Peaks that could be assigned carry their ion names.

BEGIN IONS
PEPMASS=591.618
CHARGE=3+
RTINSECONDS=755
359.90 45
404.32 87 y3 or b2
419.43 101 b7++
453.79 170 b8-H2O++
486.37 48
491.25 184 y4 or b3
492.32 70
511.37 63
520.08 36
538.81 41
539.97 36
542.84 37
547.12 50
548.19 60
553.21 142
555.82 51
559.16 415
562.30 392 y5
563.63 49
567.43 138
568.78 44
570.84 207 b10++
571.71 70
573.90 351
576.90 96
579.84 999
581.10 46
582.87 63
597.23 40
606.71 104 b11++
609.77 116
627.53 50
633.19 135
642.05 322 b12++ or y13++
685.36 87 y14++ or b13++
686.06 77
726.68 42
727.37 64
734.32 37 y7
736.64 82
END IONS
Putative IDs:
- [TMT6plex]-SSSSSATSDTAASTQR (likely)
Precursor neutral mass: 1771.832 Da

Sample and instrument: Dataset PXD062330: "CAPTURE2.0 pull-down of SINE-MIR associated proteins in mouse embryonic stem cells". Sample: Mus musculus. Recorded for this sample: strain: embryonic stem cells; material: cells; extract: CAPTURE2.0 biotin pull-down (biotinylated dCas9 with MIR-targeting sgRNAs). The sample was digested using trypsin. The instrument in this experiment was Orbitrap Eclipse; ions were fragmented by CID. MS2 resolution: low (0.5 m/z tolerance).